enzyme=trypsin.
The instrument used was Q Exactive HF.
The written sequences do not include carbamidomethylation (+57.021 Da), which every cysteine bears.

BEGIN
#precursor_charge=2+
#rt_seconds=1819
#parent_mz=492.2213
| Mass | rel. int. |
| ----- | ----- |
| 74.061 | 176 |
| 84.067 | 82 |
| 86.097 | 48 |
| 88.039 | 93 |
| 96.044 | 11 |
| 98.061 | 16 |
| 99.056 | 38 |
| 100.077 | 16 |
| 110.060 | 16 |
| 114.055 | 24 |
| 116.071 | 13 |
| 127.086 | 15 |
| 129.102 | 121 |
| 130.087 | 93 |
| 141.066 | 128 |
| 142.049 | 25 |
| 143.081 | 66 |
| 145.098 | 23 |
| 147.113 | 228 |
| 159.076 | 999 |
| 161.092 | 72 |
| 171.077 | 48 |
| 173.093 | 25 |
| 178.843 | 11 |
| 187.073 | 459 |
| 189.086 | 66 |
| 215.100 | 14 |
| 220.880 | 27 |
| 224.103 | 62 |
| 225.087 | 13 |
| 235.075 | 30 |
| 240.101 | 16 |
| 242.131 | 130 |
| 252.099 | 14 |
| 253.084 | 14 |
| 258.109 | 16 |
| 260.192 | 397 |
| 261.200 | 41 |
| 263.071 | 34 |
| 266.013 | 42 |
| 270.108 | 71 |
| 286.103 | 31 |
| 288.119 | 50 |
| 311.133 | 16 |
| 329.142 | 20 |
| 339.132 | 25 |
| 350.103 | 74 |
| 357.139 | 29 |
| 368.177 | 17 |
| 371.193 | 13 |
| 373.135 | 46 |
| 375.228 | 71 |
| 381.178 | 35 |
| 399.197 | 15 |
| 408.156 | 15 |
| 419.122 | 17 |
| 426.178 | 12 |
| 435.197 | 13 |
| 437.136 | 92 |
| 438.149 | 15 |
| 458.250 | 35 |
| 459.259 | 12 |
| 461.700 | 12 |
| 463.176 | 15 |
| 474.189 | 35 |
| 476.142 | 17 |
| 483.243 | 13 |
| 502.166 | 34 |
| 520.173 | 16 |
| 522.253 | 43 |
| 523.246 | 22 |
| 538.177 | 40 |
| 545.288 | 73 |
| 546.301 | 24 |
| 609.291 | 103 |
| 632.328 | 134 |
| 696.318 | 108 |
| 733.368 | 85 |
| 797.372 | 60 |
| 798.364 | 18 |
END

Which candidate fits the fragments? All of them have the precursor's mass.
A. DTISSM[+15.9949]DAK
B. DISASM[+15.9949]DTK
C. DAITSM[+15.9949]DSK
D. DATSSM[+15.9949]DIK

Select D (DATSSM[+15.9949]DIK).

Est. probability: 0.99
Matched peaks:
74.061: imm T
86.097: imm L/I
88.039: a1
129.102: y1-H2O
130.087: y1-NH3
145.098: internal-AT-CO
147.113: y1
159.076: a2
161.092: internal-TS-CO
171.077: internal-TS-H2O
173.093: internal-AT
187.073: b2
189.086: internal-TS
235.075: internal-SM[+15.9949]
260.192: y2
263.071: internal-M[+15.9949]D
270.108: b3-H2O
288.119: b3
350.103: internal-SM[+15.9949]D
357.139: b4-H2O
375.228: y3
399.197: y7++
437.136: internal-SSM[+15.9949]D
522.253: y4
609.291: y5
632.328: y6-CH4SO
696.318: y6
733.368: y7-CH4SO
797.372: y7